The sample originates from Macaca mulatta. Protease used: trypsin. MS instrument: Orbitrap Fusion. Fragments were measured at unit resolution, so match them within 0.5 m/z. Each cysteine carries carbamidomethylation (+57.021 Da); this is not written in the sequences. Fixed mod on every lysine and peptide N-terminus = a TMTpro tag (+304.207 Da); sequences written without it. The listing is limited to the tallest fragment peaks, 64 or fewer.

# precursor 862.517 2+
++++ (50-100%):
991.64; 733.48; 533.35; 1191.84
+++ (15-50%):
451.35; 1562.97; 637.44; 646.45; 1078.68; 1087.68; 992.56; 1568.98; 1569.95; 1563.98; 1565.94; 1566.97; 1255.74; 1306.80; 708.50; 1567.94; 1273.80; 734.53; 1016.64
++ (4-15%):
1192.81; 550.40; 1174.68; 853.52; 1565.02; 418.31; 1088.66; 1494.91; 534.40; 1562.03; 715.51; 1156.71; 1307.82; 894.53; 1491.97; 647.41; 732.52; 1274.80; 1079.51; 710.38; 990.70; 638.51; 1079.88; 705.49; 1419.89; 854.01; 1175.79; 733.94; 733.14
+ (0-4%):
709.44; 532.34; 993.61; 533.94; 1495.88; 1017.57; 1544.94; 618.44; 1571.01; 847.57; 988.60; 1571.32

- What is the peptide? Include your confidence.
  * LDLSPWASVK - 0.99

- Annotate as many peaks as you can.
  418.31  b(1)
451.35  y(1)
532.34  y(2)-H2O
533.35  b(2)
550.40  y(2)
618.44  a(3)
637.44  y(3)
638.51  y(3) 13C
646.45  b(3)
647.41  b(3) 13C
705.49  a(4)
708.50  y(4)
709.44  y(4) 13C
715.51  b(4)-H2O
733.48  b(4)
853.52  precursor-H2O^2
894.53  y(5)
988.60  a(6)
991.64  y(6)
992.56  y(6) 13C
1016.64  b(6)
1017.57  b(6) 13C
1078.68  y(7)
1079.51  y(7) 13C
1087.68  b(7)
1088.66  b(7) 13C
1156.71  b(8)-H2O
1174.68  b(8)
1175.79  b(8) 13C
1191.84  y(8)
1192.81  y(8) 13C
1255.74  b(9)-H2O
1273.80  b(9)
1274.80  b(9) 13C
1306.80  y(9)
1307.82  y(9) 13C

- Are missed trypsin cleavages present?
  No, none.

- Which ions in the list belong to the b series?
  b1, b2, b3, b4, b6, b7, b8 and b9.

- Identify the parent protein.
  Lactoperoxidase (EGK_08576, G7NHR9), residues 705 to 714 (shared; other genes: 1).

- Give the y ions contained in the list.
  y1, y2, y3, y4, y5, y6, y7, y8 and y9.